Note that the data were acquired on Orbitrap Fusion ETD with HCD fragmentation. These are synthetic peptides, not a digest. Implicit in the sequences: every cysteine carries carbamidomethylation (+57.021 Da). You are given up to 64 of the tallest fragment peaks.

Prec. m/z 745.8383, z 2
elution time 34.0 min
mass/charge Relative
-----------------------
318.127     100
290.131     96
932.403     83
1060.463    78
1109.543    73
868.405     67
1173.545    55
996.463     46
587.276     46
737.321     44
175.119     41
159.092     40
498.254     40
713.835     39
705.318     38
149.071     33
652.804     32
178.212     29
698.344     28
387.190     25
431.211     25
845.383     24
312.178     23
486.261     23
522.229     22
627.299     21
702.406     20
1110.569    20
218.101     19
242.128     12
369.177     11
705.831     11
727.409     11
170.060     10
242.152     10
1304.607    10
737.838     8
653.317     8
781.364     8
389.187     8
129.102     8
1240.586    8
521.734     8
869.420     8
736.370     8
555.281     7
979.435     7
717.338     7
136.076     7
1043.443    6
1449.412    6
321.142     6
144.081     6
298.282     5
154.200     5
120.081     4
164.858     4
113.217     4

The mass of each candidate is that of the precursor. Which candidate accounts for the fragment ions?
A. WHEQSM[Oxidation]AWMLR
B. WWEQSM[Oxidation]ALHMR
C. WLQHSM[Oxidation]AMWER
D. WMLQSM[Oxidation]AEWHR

Choice D, WMLQSM[Oxidation]AEWHR. How many b and y ions match? 3 for A, 4 for B, 3 for C and 13 for D.

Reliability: 99%
Labelled peaks: 159.09 imm. W | 175.12 y(1) | 242.15 internal LQ | 290.13 a(2) | 312.18 y(2) | 318.13 b(2) | 431.21 b(3) | 498.25 y(3) | 521.73 y(8)-H2O++ | 555.28 y(9)-CH4SO++ | 587.28 y(9)++ | 627.30 y(4) | 652.80 y(10)++ | 698.34 y(5) | 713.84 prec-CH4SO++ | 737.32 prec-NH3++ | 781.36 y(6)-CH4SO | 845.38 y(6) | 868.41 y(7)-CH4SO | 869.42 y(7)-CH4SO M+1 | 932.40 y(7) | 996.46 y(8)-CH4SO | 1043.44 y(8)-NH3 | 1060.46 y(8) | 1109.54 y(9)-CH4SO | 1173.55 y(9) | 1240.59 y(10)-CH4SO